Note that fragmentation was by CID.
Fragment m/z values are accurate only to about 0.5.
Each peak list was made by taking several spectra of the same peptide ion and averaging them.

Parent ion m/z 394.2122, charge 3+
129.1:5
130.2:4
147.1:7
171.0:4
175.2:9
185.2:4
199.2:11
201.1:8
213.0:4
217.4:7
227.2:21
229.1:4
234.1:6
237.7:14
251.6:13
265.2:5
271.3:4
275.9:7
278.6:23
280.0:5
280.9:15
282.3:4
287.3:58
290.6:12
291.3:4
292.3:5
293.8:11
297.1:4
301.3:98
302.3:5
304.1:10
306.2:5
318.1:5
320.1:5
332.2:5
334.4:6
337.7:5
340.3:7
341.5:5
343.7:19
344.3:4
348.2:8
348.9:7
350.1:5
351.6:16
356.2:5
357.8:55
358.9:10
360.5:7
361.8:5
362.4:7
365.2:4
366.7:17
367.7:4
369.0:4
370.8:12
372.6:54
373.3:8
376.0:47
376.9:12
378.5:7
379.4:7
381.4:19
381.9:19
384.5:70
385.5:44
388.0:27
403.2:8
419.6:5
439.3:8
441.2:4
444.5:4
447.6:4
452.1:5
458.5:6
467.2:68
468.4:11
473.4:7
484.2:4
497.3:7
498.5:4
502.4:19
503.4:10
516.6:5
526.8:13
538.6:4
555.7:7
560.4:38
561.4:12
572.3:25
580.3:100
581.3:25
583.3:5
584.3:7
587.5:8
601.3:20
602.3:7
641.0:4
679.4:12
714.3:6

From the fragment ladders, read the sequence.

Converting the precursor at m/z 394.2122 (3+) to neutral mass gives 1179.615 Da.

y ions in order from the C-terminus, measured from water plus a proton (19.018):
y1 175.2: +156.2 = R
y2 304.1: +128.9 = E
y3 467.2: +163.1 = Y
y4 580.3: +113.1 = L/I
y5 679.4: +99.1 = V
Subtract the last y ion from the whole peptide (MH+): 501.2 = an unassigned stretch

b series, reading in from the N-terminus, initial value a proton (1.007):
b(n) 129.1: +128.1 = a gap consistent with K/Q, or A + G
b(n) 403.2: +274.1 = possibly H + H
b(n) 502.4: +99.2 = V
b(n) 601.3: +98.9 = V
b(n) 714.3: +113.0 = L/I
MH+ minus water minus the last b ion: 448.3 = an unassigned stretch

Sequence with mass gaps: <128.1><274.1>VVLYER. L stands for leucine or isoleucine, which have the same mass.

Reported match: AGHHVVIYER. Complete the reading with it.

128.1: AG, 128.059 by calculation
274.1: HH, 274.118 by calculation
Calculated mass 1179.615 Da; observed 1179.615 Da.

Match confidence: confident
Peak annotations:
* 175.2 = y1
* 304.1 = y2
* 467.2 = y3
* 580.3 = y4
* 290.6 = y4(2+)
* 679.4 = y5
* 526.8 = y8(2+)
* 370.8 = y9(3+)
* 129.1 = b2
* 403.2 = b4
* 502.4 = b5
* 251.6 = b5(2+)
* 601.3 = b6
* 301.3 = b6(2+)
* 714.3 = b7
* 357.8 = b7(2+)
* 468.4 = y3+i
* 581.3 = y4+i
* 602.3 = b6+i